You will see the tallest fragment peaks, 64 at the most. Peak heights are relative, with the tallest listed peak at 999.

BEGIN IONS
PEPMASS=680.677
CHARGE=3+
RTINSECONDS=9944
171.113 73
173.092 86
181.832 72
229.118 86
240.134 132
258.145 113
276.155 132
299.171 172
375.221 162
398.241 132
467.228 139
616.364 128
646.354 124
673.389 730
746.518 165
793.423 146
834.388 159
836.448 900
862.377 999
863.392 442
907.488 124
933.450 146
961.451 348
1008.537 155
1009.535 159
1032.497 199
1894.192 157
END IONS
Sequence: FGDRWAEVATAYGLQVEK, probability 99%
PTMs: none
Monoisotopic mass: 2039.0112 Da
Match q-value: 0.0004
Stretches of unproven order: F1-E7, L14-Q15, E17-K18
Peak labels: y2 276.16 | y3 375.22 | y5 616.36 | y6 673.39 | y7 836.45 | y8 907.49 | y9 1008.54 | b7 862.38 | b8 961.45 | b9 1032.50 | y2-H2O 258.15 | a7 834.39 | a8 933.45 | VA internal 171.11 | AT internal 173.09 | EV internal 229.12 | GLQ internal 299.17 | GLQV internal 398.24 | y9 isotope 1009.54

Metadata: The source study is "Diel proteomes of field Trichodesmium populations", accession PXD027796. The proteins underwent trypsin digestion. The peptides were measured on Q Exactive HF.